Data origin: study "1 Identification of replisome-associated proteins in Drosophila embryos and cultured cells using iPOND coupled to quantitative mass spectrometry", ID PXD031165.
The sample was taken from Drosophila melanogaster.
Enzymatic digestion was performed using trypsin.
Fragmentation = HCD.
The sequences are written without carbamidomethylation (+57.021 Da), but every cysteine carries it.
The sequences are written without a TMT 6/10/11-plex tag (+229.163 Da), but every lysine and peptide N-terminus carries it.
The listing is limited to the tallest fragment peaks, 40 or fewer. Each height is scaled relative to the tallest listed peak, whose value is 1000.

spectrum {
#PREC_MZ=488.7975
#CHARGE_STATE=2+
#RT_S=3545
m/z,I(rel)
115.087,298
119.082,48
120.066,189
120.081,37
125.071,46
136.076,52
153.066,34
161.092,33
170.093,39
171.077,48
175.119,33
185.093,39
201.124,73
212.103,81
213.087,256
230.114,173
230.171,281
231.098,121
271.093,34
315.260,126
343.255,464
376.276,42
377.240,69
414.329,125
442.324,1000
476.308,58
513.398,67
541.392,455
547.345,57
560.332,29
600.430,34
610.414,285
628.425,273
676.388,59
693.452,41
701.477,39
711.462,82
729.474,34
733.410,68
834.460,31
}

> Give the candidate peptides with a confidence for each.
{"LVVSTQT": "firm, 99%"}

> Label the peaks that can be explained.
y1 at 120.066; b1 at 343.255; b2 at 442.324; b3 at 541.392; b4 at 628.425; b5 at 729.474; y2-H2O at 230.114; y2-NH3 at 231.098; b4-H2O at 610.414; b5-H2O at 711.462; a1 at 315.260; a2 at 414.329; a3 at 513.398; a4 at 600.430; a5 at 701.477; whole tag at 230.171

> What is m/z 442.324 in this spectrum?
The peak at m/z 442.324 is assigned to b2, which represents the first 2 residues (LV), charge 1+.